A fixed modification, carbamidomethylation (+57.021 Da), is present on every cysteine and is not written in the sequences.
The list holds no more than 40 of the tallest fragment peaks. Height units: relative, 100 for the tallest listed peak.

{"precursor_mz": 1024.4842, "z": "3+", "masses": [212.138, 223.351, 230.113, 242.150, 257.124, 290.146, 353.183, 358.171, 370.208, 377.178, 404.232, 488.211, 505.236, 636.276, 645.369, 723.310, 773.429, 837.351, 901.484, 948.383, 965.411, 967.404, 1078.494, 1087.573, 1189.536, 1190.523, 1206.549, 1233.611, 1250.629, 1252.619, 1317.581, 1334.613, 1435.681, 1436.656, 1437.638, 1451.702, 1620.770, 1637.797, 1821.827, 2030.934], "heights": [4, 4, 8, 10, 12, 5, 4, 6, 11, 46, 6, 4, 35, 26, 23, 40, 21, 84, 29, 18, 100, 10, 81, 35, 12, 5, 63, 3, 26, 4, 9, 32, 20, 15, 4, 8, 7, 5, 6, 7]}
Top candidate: KFQQIQQWYSNGQTQQLQNSMQSDR
Est. probability: 99%
Chemical formula: C130H199N41O44S
Backbone bonds with an ion: 17 of 24
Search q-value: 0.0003
Residues the ladder does not order: K1-Q3, Q4-I5, S10-N11, G12-T14, D24-R25
Marked peaks: y2 at 290.146; y3 at 377.178; y4 at 505.236; y5 at 636.276; y6 at 723.310; y7 at 837.351; y8 at 965.411; y9 at 1078.494; y10 at 1206.549; y11 at 1334.613; y16 at 1821.827; b3 at 404.232; b5 at 645.369; b6 at 773.429; b7 at 901.484; b8 at 1087.573; b9 at 1250.629; b11 at 1451.702; y4-NH3 at 488.211; y8-NH3 at 948.383; y10-NH3 at 1189.536; y11-NH3 at 1317.581; b9-NH3 at 1233.611; internal QT at 230.113; internal QI at 242.150; internal QQ at 257.124; internal QTQ at 358.171; internal QQI at 370.208

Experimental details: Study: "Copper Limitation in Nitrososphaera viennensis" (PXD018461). The sample material stems from Nitrososphaera viennensis EN76. Experimental condition: strain: EN76; material: cells; treatment: copper limitation (TETA chelator); time: 13 days; extract: TRIzol protein extract. Cleaved with trypsin. MS instrument: Q Exactive Plus. Charge deconvolution was applied to those fragments whose charge was readable.